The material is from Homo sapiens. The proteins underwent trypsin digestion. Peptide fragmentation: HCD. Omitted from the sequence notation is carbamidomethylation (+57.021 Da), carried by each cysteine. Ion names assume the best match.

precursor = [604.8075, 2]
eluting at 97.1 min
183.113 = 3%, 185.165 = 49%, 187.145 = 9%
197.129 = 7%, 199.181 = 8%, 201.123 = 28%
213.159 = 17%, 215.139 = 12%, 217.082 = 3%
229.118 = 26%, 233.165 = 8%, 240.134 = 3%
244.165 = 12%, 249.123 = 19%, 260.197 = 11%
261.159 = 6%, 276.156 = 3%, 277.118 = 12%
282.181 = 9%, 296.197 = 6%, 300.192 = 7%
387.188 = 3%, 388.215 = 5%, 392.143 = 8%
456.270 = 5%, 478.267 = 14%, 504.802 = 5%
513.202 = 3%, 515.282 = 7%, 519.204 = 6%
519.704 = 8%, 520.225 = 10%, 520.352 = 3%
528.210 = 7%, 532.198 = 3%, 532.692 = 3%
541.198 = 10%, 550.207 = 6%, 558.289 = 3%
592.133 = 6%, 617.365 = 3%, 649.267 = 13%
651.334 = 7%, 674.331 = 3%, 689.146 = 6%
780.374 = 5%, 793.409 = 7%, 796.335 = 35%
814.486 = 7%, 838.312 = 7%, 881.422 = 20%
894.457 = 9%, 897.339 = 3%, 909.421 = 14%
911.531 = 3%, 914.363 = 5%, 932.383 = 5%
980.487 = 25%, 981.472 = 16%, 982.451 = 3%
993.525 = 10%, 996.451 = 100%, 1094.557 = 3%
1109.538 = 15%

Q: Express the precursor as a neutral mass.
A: (m/z − 1.00728) × 2 = 1207.600 Da.

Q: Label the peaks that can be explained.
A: y2 (276.156), y4 (520.225), y5 (649.267), y6 (796.335), y7 (909.421), y8 (996.451), y9 (1109.538), b2 (213.159), b3 (300.192), y3-H2O (387.188), b3-H2O (282.181), a2 (185.165), FED internal (392.143)

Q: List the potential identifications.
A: VLSLFEDEEK [confident, 99%]

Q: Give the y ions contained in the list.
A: y2, y4, y5, y6, y7, y8 and y9.

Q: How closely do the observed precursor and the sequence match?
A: The calculated value is m/z 604.8059, and the resulting error is +2.7 ppm.